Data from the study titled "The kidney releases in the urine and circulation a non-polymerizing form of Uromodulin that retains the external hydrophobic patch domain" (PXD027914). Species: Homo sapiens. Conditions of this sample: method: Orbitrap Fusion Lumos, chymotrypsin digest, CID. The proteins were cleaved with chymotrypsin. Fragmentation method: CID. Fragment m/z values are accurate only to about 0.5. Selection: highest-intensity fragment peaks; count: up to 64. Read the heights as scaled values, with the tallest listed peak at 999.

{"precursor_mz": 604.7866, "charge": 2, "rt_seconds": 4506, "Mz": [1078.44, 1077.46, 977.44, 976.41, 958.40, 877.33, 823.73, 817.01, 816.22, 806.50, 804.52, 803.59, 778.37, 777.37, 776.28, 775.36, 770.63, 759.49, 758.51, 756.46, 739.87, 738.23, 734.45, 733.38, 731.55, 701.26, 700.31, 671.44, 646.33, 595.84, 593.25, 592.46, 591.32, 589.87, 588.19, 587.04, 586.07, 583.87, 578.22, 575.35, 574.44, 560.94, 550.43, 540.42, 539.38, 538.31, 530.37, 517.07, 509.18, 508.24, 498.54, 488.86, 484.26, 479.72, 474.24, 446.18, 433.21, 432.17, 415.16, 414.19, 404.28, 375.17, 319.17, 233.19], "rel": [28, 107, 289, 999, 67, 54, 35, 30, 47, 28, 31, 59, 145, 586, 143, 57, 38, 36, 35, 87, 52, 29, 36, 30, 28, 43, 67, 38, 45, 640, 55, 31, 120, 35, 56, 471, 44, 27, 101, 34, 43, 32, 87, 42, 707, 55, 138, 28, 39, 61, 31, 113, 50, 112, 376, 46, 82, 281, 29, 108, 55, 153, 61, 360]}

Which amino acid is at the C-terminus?
Leucine or isoleucine, i.e. L/I.

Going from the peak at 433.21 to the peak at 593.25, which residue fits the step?
With a residue mass of 160.03, cysteine (C) with carbamidomethylation matches the gap of 160.04.

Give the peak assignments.
m/z 233.19: y2 +TL
m/z 433.21: y4 +TV
m/z 593.25: y5 +C[Carbamidomethyl]
m/z 777.37: y7 +PS
m/z 319.17: b3 +C[Carbamidomethyl]GT
m/z 432.17: b4 +L
m/z 776.28: b7 +PSC[Carbamidomethyl]
m/z 877.33: b8 +T
m/z 976.41: b9 +V
m/z 1077.46: b10 +T
m/z 414.19: b4-18
m/z 958.40: b9-18
m/z 404.28: a4
m/z 595.84: precursor-18(2+)
m/z 415.16: b4-18 13C
m/z 778.37: y7 13C
m/z 977.44: b9 13C
m/z 1078.44: b10 13C

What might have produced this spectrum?
C[Carbamidomethyl]GTLPSC[Carbamidomethyl]TVTL
Reliability: confident

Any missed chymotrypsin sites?
None present.

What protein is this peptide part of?
Protocadherin gamma-C3 (PCDHGC3, Q9UN70), residues 98 to 108.